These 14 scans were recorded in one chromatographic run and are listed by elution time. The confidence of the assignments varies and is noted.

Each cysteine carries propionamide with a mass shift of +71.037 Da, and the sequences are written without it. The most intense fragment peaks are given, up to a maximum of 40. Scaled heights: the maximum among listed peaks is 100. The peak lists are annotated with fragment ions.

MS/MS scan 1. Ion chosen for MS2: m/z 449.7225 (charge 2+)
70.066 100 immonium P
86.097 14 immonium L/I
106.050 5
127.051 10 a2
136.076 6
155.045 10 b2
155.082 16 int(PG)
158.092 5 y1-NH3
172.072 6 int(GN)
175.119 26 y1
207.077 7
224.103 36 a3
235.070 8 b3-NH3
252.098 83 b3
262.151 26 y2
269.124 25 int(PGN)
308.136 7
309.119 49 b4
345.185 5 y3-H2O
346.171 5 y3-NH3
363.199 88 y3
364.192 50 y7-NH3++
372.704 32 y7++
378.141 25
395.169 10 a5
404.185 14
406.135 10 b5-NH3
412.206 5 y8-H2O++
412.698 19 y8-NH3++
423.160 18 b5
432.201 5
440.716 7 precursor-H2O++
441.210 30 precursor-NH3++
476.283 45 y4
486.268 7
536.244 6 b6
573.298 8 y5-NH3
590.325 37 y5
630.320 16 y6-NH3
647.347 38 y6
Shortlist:
1) GN[Ammonia-loss]PGNITSR - 45%
2) GNPGN[Ammonia-loss]ITSR - 25%
3) another sequence or form - 30%
The doubt is over which residue is modified.

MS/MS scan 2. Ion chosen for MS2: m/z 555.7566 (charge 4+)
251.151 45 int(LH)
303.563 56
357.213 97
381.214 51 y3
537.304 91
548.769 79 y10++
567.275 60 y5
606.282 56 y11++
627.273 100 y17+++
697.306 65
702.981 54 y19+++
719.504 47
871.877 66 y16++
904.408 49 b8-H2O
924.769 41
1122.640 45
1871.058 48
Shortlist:
1) LNLHEEEGSN[Deamidated]GSEQKGEAYK - 90%
Chemical formula: C92H142N26O38; Backbone bonds with an ion: 7 of 19; Source protein: Ankyrin 3 (ANK3, A0AAA9TB66); Position in protein: 1924-1943

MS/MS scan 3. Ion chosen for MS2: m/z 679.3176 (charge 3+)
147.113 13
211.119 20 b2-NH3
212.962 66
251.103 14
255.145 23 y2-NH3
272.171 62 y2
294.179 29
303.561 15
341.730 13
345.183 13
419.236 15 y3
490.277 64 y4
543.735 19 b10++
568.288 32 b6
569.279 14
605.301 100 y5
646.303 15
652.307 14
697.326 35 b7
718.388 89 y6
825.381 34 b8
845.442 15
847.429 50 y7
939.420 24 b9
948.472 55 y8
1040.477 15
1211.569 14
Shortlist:
1) ARGPGEEQNM[Oxidation]TEIDAFPR isolated at M+2 - 99%
Chemical formula: C84H132N26O31S; Backbone bonds with an ion: 11 of 17; Source protein: Caspase-6 (CASP6, Q3T0P5); Position in protein: 10-27

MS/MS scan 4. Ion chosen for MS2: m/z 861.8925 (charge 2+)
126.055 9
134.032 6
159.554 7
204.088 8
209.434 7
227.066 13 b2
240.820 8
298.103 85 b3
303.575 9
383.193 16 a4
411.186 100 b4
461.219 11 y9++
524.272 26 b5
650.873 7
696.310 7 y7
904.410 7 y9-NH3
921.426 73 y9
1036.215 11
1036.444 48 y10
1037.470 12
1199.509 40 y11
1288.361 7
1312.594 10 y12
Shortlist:
1) EN[Ammonia-loss]ALLYDPQSSSSSNK - 40%
2) another sequence or form - 60%

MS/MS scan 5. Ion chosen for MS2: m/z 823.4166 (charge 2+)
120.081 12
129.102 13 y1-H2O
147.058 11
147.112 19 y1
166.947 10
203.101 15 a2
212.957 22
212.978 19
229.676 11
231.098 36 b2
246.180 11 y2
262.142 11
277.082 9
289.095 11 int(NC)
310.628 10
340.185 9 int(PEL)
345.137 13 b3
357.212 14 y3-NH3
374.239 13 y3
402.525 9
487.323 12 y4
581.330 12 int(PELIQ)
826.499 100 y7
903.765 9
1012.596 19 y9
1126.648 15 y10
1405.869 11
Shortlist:
1) TENCNSVPELIQVK isolated at M+1 - 99%
Chemical formula: C69H117N19O25S; Backbone bonds with an ion: 9 of 13; Source protein: Neutral amino acid transporter B(0) (SLC1A5, Q95JC7); Position in protein: 488-501

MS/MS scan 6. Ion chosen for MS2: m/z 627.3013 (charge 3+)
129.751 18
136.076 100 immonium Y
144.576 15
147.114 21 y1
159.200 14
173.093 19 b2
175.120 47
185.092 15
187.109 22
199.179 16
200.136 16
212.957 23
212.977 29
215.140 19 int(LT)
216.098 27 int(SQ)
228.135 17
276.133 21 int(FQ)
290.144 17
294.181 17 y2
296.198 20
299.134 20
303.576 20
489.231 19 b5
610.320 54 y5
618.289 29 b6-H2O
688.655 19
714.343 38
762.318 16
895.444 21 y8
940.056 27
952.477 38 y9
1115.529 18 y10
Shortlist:
1) ATSQTFQYGGDLTNTFK isolated at M+1 - 99%
Chemical formula: C83H123N21O29; Backbone bonds with an ion: 8 of 16; Source protein: Integrin alpha-2 (ITGA2, P53710); Position in protein: 227-243

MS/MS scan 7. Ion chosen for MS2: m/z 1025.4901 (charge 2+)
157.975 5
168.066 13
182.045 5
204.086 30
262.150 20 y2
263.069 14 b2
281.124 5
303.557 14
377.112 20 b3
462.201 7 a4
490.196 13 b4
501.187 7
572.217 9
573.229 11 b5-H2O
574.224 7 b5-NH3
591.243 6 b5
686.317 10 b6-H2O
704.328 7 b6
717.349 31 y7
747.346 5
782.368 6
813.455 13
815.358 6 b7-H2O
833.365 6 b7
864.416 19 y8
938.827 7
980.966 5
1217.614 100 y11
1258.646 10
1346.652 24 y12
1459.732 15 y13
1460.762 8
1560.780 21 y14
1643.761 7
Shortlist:
1) DM[Oxidation]NLTLEPE[Methyl]IFPAATDSR - 85%
2) another sequence or form - 15%
Chemical formula: C88H140N22O32S; Backbone bonds with an ion: 9 of 17; Source protein: N-acyl-aliphatic-L-amino acid amidohydrolase (ACY1, F1MR63); Position in protein: 350-367

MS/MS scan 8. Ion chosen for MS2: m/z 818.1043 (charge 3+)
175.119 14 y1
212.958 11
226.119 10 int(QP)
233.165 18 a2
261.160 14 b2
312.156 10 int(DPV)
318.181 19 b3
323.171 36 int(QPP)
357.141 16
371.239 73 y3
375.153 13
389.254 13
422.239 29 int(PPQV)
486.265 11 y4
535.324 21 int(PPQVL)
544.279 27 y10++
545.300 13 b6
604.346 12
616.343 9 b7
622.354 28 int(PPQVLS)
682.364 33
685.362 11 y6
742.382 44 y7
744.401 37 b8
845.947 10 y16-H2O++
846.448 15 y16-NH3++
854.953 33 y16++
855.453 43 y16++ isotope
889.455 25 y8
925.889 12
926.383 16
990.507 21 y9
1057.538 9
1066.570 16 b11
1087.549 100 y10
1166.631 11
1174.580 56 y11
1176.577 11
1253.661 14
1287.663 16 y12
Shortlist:
1) IFGVGAAQPPQVLSPTFGAQDPVR - 99%
Chemical formula: C112H174N30O32; Backbone bonds with an ion: 16 of 23; Source protein: Secernin-2 (SCRN2, F1N3R0); Position in protein: 320-343

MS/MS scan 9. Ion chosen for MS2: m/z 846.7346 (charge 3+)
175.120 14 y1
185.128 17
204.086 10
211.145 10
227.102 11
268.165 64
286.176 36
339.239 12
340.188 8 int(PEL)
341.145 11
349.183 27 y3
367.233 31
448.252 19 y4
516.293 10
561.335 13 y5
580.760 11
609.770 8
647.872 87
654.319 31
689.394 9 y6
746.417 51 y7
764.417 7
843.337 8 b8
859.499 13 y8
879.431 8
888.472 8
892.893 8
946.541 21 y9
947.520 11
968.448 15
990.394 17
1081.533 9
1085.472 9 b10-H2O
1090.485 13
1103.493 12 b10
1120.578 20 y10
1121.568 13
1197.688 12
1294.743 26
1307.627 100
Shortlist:
1) TPELGDDDFLGGAECSLGQIVSSR isolated at M+1 - 99%
Chemical formula: C106H169N29O41S; Backbone bonds with an ion: 11 of 23; Source protein: Copine-1 (CPNE1, Q08DB4); Position in protein: 85-108

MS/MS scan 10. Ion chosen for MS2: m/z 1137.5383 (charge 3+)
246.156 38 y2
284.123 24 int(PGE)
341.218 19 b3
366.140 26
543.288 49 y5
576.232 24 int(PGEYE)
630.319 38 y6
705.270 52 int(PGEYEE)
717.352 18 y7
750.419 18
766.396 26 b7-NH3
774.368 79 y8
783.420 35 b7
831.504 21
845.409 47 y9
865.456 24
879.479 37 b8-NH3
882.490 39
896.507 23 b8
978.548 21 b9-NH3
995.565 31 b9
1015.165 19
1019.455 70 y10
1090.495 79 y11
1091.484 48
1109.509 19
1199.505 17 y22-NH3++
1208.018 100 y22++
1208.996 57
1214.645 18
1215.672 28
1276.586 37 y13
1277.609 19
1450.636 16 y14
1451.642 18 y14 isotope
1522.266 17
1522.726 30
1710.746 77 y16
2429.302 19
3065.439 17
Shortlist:
1) LNLLEEALVPGEYEEPYCSVACAGSSPAEAR isolated at M+1 - 99%
Chemical formula: C147H229N37O52S2; Backbone bonds with an ion: 15 of 30

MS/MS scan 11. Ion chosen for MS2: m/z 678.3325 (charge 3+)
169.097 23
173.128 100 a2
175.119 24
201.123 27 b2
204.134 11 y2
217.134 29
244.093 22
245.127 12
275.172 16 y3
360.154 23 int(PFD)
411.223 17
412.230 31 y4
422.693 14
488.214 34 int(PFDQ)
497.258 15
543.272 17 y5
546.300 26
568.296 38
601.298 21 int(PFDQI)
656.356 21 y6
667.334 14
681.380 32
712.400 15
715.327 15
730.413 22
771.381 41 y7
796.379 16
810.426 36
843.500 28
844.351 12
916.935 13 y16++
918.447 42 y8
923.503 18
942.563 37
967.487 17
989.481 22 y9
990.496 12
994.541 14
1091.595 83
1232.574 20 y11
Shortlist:
1) SLPFDQINEAFDLMHAGK - 99%
Chemical formula: C91H137N23O28S; Backbone bonds with an ion: 10 of 17; Source protein: Alcohol dehydrogenase class-3 (ADH5, Q3ZC42); Position in protein: 349-366

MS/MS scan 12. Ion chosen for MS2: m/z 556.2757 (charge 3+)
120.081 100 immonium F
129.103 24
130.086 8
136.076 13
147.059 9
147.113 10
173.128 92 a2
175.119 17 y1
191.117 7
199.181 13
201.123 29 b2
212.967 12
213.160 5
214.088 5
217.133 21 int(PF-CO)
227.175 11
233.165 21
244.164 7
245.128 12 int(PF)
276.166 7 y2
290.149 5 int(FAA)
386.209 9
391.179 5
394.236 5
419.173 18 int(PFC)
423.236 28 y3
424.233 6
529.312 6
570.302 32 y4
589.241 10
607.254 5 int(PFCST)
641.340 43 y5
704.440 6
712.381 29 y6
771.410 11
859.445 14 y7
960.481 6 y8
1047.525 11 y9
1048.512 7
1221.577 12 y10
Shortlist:
1) TVPFCSTFAAFFTR isolated at M+1 - 99%
Chemical formula: C79H112N18O20S; Backbone bonds with an ion: 11 of 13; Source protein: Transketolase (TKT, Q6B855); Position in protein: 382-395

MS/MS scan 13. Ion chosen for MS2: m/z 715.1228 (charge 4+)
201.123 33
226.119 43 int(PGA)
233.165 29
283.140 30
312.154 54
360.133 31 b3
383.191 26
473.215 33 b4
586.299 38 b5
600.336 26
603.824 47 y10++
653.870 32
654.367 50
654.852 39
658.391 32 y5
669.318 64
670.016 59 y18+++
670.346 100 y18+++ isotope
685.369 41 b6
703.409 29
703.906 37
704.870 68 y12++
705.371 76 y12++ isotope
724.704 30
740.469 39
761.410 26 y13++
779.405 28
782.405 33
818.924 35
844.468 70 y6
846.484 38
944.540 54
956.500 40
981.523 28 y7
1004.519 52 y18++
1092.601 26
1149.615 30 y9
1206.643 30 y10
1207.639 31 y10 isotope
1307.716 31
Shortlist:
1) GCQLLVYPGAFNLTTGPAHWELLQR isolated at M+2 - 85%
2) GCQLLVYPGAFN[Deamidated]LTTGPAHWELLQR isolated at M+1 - 15%
Deamidation and a 13C precursor both add about 1 Da.
Chemical formula: C131H199N35O35S; Backbone bonds with an ion: 12 of 24; Source protein: Omega-amidase NIT2 (NIT2, Q2T9R6); Position in protein: 169-193

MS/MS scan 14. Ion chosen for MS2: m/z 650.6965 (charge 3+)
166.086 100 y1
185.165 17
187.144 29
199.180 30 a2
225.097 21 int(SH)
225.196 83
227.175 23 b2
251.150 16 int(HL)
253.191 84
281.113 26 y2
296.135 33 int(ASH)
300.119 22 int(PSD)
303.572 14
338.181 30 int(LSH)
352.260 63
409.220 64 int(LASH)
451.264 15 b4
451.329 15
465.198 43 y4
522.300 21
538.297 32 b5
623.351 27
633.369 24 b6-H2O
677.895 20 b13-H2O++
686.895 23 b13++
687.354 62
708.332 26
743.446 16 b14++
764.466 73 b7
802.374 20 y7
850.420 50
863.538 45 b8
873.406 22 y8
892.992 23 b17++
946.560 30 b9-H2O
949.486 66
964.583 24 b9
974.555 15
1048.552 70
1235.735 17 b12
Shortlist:
1) LLSHSLLVTLASHLPSDF - 99%
Chemical formula: C90H144N22O26; Backbone bonds with an ion: 13 of 17

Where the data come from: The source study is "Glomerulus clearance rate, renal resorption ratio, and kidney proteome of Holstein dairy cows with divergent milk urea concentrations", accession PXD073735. Species sampled: Bos taurus. The sample: strain: German Holstein; material: kidney cortex and medulla; medium: total mixed ration, 15% crude protein. Digestion was done with trypsin. What were the spectra measured on? Q Exactive HF.